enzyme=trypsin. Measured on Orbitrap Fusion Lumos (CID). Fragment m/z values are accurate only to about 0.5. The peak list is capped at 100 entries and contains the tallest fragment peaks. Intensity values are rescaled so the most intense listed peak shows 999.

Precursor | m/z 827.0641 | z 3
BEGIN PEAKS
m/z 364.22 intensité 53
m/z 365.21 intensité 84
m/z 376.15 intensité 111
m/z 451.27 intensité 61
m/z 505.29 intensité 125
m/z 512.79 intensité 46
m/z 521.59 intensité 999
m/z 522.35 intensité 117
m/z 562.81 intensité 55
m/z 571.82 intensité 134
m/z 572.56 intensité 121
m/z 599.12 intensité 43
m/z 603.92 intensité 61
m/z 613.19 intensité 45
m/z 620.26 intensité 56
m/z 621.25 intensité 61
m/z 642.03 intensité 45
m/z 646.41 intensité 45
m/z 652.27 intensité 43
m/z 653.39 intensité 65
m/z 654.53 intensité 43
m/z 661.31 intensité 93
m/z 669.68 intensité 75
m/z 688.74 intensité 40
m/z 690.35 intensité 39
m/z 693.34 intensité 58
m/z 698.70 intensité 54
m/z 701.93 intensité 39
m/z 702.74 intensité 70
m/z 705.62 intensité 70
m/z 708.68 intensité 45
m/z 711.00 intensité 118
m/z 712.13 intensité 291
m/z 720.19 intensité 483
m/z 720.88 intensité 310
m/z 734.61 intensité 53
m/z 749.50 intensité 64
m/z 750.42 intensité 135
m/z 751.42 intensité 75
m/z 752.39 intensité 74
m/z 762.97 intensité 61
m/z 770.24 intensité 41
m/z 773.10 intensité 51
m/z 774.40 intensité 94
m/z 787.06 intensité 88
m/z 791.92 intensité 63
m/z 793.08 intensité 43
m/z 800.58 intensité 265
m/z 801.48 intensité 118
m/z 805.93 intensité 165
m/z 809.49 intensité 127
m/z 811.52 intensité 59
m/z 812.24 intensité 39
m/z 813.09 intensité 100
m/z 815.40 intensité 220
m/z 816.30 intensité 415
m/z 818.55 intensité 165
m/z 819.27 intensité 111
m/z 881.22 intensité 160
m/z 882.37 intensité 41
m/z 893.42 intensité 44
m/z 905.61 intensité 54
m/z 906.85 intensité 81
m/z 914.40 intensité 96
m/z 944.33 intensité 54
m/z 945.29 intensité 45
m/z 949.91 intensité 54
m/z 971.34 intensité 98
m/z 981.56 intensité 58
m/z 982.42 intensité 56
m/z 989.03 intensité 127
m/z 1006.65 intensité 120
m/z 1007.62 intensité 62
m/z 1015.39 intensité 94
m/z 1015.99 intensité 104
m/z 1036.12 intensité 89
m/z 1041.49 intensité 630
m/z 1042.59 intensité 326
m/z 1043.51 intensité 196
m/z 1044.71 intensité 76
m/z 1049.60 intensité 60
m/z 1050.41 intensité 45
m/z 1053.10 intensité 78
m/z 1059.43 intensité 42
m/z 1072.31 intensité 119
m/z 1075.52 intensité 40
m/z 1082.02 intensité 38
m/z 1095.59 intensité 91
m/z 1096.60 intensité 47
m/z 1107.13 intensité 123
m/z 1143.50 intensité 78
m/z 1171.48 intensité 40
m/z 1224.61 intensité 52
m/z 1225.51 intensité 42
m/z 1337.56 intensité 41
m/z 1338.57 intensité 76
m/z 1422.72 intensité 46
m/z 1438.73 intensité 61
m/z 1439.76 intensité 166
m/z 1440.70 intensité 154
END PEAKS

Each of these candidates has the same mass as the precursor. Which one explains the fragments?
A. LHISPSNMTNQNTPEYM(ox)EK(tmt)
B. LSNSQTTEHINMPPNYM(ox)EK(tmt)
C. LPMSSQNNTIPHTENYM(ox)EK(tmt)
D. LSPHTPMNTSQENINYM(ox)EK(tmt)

A; LHISPSNMTNQNTPEYM(ox)EK(tmt).

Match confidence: high
Fragment assignments: 364.22 b3; 376.15 y1; 451.27 b4; 505.29 y2; 521.59 y6²⁺; 571.82 y7²⁺; 652.27 y3; 711.00 b13-H2O²⁺; 720.19 b13²⁺; 749.50 b7; 800.58 y11²⁺; 815.40 y4; 944.33 y5; 981.56 b9; 1015.39 y15²⁺; 1041.49 y6; 1042.59 y6+i; 1095.59 b10; 1096.60 b10+i; 1337.56 b12; 1438.73 b13